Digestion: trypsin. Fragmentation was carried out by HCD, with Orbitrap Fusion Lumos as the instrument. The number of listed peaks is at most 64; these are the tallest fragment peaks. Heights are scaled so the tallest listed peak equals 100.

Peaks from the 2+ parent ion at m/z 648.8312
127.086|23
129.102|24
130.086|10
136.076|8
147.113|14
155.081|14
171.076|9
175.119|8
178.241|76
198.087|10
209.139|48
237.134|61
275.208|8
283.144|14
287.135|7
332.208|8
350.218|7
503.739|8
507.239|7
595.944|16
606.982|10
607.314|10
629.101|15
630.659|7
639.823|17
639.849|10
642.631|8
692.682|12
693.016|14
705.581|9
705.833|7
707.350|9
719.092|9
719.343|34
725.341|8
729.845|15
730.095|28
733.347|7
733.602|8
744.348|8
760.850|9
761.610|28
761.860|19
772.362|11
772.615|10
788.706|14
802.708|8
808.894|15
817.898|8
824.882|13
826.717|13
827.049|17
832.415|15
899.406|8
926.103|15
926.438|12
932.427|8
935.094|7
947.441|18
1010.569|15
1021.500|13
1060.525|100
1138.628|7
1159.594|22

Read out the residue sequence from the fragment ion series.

For precursor m/z 648.8312 and charge 2+: neutral mass 1295.648 Da.

Starting from water plus a proton (19.018), the y series reads from the C-terminus:
y1 147.113: +128.095 = K
y? 733.347: +586.234 = an unresolved gap
y? 832.415: +99.068 = V
y? 947.441: +115.026 = D
y? 1060.525: +113.084 = L/I
y? 1159.594: +99.069 = V
Remaining mass between the last y ion and MH+: 137.06 = H

b ladder from the N-terminus, baseline proton = 1.007:
b2 237.134: +236.127 = possibly H + V (order not shown)
b3 350.218: +113.084 = L/I
b? 1021.500: +671.282 = an unresolved gap
From the final b ion to the whole peptide (MH+ minus water): 257.14 = possibly E + K, or R + T (order not shown)

The complement of y 733.347 lies 457.18 from b 1021.500: an unresolved gap
The complement of y 147.113 lies 129.05 from b 1021.500: E

That gives HVLDV{457.18}EK; these steps do not settle the rest. Leu and Ile weigh the same, so both are written L.

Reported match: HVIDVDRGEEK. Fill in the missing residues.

457.18 Da is DRGE, whose residues add up to 457.192.
Calculated mass 1295.647 Da; observed 1295.648 Da.

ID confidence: high, 99%
Fragment assignments: y1-H2O 129.102, y1-NH3 130.086, y1 147.113, a2 209.139, b2 237.134, b3-H2O 332.208, b3 350.218, p-H2O 2+ 639.823, y6 733.347, y7 832.415, y8 947.441, b9 1021.500, y9 1060.525, y10 1159.594